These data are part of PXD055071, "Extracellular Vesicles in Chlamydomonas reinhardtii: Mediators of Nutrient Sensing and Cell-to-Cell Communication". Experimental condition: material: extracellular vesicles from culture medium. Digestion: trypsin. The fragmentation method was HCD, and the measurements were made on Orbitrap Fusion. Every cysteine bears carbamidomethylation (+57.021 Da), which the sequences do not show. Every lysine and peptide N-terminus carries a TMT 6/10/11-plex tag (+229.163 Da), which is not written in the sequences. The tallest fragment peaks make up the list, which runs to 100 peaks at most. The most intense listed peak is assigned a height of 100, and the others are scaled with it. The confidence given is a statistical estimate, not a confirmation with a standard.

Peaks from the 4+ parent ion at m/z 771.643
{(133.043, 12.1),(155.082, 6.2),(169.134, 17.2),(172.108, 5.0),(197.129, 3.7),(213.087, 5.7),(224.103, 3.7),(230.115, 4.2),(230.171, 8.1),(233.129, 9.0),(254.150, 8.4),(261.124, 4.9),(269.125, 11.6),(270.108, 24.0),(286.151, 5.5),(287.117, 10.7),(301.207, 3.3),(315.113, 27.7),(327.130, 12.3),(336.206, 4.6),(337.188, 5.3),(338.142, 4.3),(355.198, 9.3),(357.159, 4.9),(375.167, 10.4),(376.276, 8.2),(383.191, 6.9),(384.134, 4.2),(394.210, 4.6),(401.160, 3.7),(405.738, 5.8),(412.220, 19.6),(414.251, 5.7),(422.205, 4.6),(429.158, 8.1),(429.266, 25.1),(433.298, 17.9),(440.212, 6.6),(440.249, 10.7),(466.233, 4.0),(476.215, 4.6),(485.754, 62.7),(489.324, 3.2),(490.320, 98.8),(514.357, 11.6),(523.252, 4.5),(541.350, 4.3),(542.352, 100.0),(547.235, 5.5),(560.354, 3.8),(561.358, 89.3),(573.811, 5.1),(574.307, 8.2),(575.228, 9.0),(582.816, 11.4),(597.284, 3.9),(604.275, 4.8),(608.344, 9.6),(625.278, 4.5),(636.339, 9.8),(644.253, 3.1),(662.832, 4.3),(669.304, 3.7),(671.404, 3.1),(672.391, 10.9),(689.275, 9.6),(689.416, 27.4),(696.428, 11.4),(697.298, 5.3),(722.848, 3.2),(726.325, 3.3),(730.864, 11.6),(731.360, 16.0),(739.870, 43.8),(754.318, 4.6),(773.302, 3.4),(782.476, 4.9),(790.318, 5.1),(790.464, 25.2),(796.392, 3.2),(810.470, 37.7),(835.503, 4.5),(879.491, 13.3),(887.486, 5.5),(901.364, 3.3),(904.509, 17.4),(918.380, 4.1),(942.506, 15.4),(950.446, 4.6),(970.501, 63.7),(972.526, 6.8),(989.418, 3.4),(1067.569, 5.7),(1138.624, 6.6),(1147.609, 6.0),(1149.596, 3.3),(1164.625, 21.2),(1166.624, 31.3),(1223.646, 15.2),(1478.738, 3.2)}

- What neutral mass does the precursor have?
  The expression (m/z − 1.00728) × 4 evaluates to 3082.543 Da.

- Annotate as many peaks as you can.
    542.352 b3
  490.320 y3
  561.358 y4
  970.501 b7
  739.870 y12++
  810.470 b6
  1166.624 b9
  315.113 internal PGC
  689.416 y5
  790.464 y6
  429.266 b2
  270.108 internal GPD
  1164.625 y9
  433.298 y2
  904.509 y7
  169.134 internal PV-CO
  731.360 y12-NH3++
  942.506 a7
  1223.646 b10
  327.130 internal GPDG
  133.043 immonium C(cam)
  730.864 y12-H2O++
  514.357 a3
  269.125 internal PGN
  696.428 b5
  582.816 y9++
  672.391 y5-NH3
  375.167 internal PYN
  689.275 internal PGCPYN
  233.129 internal PY-CO
  575.228 internal PGCPY
  254.150 internal PVG
  376.276 y1
  574.307 y9-NH3++
  429.158 internal PGNC
  230.171 tag ion
  383.191 internal PDGL
  1138.624 a9
  155.082 internal PG
  213.087 internal PD
  887.486 y7-NH3
  573.811 y9-H2O++
  261.124 internal PY
  782.476 a6
  357.159 internal CPV
  604.275 internal PYNTQ
  476.215 internal PYNT
  523.252 internal PVGPDG
  625.278 internal PGNCPV
  662.832 y10++
  230.115 internal TQ
  466.233 internal PVGPD
  197.129 internal PV
  1149.596 b9-NH3
  301.207 b1
  1478.738 y12

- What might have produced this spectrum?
  AQLPGNCPVGPDGLPGCPYNTQAGGK
Confidence: confident, 99%

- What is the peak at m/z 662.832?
  m/z 662.832 corresponds to y10++, i.e. the last 10 residues (CPYNTQAGGK), charge 2+.

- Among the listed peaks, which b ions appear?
  b1, b2, b3, b5, b6, b7, b9 and b10.